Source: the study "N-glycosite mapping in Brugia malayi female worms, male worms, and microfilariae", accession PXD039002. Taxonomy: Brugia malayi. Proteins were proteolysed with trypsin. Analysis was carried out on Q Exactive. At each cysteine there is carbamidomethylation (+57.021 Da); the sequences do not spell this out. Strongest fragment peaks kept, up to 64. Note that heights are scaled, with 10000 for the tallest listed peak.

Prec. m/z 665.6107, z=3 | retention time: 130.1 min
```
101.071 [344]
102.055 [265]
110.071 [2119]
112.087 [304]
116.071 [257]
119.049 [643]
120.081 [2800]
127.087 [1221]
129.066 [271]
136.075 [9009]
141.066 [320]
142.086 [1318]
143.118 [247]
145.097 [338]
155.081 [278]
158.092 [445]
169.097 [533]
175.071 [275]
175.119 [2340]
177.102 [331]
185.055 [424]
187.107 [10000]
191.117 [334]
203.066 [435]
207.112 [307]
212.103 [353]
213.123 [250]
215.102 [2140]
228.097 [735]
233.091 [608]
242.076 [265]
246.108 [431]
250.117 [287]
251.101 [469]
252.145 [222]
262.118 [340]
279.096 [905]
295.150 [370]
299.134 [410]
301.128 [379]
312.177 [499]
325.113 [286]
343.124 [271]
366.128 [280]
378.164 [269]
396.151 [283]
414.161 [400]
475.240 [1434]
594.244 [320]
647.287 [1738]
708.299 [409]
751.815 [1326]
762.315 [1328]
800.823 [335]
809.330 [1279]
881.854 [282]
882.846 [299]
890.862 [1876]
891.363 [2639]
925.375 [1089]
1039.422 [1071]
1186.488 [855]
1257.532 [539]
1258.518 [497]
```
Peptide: DVYDSGTAFNYDGDYHR
Reliability: confident
Mass error: +1.2 ppm
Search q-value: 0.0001
Measured neutral mass: 1993.810 Da
Residues the ladder does not order: D1-V2, G6-T7, G13-D14
Annotation:
```
101.071 [344] <?>
102.055 [265] <?>
110.071 [2119] <immonium H>
112.087 [304] <immonium R-NH3>
116.071 [257] <?>
119.049 [643] <?>
120.081 [2800] <immonium F>
127.087 [1221] <?>
129.066 [271] <?>
136.075 [9009] <immonium Y>
141.066 [320] <?>
142.086 [1318] <?>
143.118 [247] <?>
145.097 [338] <?>
155.081 [278] <?>
158.092 [445] <y1-NH3>
169.097 [533] <?>
175.071 [275] <internal-DS-CO>
175.119 [2340] <y1>
177.102 [331] <?>
185.055 [424] <internal-DS-H2O>
187.107 [10000] <a2>
191.117 [334] <?>
203.066 [435] <internal-DS>
207.112 [307] <?>
212.103 [353] <?>
213.123 [250] <?>
215.102 [2140] <b2>
228.097 [735] <internal-SGT-H2O>
233.091 [608] <?>
242.076 [265] <?>
246.108 [431] <internal-SGT>
250.117 [287] <?>
251.101 [469] <internal-YD-CO>
252.145 [222] <?>
262.118 [340] <internal-FN>
279.096 [905] <internal-YD>
295.150 [370] <y2-NH3>
299.134 [410] <?>
301.128 [379] <internal-YH>
312.177 [499] <y2>
325.113 [286] <?>
343.124 [271] <?>
366.128 [280] <internal-YDS>
378.164 [269] <b3>
396.151 [283] <?>
414.161 [400] <?>
475.240 [1434] <y3>
594.244 [320] <y15^3>
647.287 [1738] <y5>
708.299 [409] <y12^2>
751.815 [1326] <y13^2>
762.315 [1328] <y6>
800.823 [335] <y14-NH3^2>
809.330 [1279] <b8>
881.854 [282] <y15-H2O^2>
882.846 [299] <?>
890.862 [1876] <y15^2>
891.363 [2639] <y15^2 iso1>
925.375 [1089] <y7>
1039.422 [1071] <y8>
1186.488 [855] <y9>
1257.532 [539] <y10>
1258.518 [497] <?>
```